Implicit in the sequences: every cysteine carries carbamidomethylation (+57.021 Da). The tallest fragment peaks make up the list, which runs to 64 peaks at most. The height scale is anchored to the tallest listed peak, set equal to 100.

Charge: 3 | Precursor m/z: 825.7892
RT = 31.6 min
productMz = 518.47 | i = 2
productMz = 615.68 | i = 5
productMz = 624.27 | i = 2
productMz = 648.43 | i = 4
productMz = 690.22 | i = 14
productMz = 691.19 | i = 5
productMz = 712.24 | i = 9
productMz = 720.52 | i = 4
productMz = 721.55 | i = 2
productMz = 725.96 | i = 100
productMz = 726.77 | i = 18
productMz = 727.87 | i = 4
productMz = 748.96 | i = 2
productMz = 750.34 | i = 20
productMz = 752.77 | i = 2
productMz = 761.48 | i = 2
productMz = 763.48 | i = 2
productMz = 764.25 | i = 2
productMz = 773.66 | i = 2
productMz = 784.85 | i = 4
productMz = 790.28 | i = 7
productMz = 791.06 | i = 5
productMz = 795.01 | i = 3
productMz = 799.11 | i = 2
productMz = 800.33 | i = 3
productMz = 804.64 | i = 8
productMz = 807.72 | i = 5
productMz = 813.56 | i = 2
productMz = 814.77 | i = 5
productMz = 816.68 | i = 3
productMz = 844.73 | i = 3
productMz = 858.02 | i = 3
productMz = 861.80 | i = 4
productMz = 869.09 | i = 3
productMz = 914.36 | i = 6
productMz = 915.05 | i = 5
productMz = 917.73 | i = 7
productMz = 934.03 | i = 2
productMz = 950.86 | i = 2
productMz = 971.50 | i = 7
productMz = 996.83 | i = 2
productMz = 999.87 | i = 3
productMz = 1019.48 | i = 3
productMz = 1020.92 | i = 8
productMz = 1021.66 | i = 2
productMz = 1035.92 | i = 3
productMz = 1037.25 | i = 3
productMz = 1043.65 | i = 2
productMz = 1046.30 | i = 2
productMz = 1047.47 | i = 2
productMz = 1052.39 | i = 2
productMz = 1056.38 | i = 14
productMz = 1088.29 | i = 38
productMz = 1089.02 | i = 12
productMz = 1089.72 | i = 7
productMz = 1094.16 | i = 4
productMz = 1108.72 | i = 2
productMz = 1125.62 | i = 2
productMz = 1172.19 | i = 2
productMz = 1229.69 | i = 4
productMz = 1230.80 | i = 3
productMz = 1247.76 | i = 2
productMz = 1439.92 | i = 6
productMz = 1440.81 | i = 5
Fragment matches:
750.34  y19+++
1056.38  y18++
712.24  y12-NH3++
1020.92  y17++
1439.92  y12
1440.81  y12 M+1
720.52  y12++
1229.69  y10
648.43  b6
1230.80  y10 M+1
1108.72  b19++
761.48  b7
Best match: NIHAVLIFKPLPEQLDEEEIK [99%]
Mods: none
Mass error: +1.5 ppm
Cleavages seen: 8 of 20
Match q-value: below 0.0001
From protein: Bifunctional protein FolD (folD, A0AAC9QSF5)
Precursor neutral mass: 2474.346 Da

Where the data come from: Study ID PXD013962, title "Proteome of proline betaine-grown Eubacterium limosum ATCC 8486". Taxon: Eubacterium limosum. The sample: strain: ATCC 8486; material: cells; medium: defined medium with 50 mM proline betaine; treatment: growth substrate proline betaine. The digest was prepared with trypsin. Which instrument? Orbitrap Fusion. Expect fragment mass errors of up to 0.5 m/z.